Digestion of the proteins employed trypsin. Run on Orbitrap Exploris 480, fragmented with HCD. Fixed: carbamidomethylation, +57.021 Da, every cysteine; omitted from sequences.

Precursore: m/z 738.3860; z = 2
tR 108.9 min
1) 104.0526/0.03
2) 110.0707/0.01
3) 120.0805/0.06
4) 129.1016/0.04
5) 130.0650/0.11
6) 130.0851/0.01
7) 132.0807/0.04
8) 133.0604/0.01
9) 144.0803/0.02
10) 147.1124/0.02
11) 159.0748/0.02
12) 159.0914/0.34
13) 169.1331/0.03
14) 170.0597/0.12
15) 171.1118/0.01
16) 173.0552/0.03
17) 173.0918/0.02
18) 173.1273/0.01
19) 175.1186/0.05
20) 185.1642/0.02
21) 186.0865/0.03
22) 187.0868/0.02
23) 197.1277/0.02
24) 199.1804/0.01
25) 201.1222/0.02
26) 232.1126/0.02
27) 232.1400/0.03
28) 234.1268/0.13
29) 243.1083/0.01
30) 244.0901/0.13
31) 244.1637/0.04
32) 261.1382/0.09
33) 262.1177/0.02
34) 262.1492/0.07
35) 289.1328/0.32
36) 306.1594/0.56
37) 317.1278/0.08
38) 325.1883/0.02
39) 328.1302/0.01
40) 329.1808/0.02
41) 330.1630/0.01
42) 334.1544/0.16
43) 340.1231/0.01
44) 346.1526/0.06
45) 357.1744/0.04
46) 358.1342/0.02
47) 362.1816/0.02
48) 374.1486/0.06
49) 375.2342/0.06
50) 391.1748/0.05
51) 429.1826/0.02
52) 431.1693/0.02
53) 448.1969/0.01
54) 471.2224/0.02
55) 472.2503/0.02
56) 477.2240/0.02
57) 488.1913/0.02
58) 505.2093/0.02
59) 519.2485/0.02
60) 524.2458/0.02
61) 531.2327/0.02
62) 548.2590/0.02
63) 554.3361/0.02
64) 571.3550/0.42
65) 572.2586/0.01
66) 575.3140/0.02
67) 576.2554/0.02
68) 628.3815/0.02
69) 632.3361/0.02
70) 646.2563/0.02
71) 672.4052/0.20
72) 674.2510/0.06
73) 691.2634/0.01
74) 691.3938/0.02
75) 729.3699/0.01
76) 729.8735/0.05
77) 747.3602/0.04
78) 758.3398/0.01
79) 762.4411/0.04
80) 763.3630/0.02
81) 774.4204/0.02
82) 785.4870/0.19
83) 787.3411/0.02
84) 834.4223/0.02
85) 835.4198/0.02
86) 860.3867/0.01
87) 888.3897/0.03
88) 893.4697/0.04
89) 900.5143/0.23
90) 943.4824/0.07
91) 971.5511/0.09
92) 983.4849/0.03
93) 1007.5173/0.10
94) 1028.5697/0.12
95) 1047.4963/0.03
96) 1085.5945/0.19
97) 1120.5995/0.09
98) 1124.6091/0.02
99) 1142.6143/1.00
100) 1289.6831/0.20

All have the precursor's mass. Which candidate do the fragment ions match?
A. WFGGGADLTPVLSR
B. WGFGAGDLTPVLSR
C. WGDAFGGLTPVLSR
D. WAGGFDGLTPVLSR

WFGGGADLTPVLSR (A). For the b and y ions, the match counts are 16 for A, 13 for B, 7 for C and 7 for D.

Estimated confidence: 99%
Peak identities: 120.08 F immonium | 159.09 W immonium | 169.13 int(PV-CO) | 173.13 int(LS-CO) | 175.12 y1+ | 186.09 int(GGA) | 197.13 int(PV) | 201.12 int(LS) | 243.11 int(GGGA) | 262.12 int(FGG) | 262.15 y2+ | 306.16 a2+ | 330.16 int(DLT) | 334.15 b2+ | 375.23 y3+ | 391.17 b3+ | 448.20 b4+ | 548.26 a6+ | 571.36 y5+ | 576.26 b6+ | 672.41 y6+ | 729.87 prec-NH3++ | 785.49 y7+ | 900.51 y8+ | 971.55 y9+ | 1028.57 y10+ | 1085.59 y11+ | 1124.61 y12-H2O+ | 1142.61 y12+ | 1289.68 y13+
Probable co-eluting peptide: DGAIINMASVASSIK/2 at m/z 738.89, with 147.11 y1+ | 173.06 b2+ | 244.09 b3+ | 357.17 b4+ | 691.39 y7+ | 893.47 y9+ | 1007.52 y10+ | 1120.60 y11+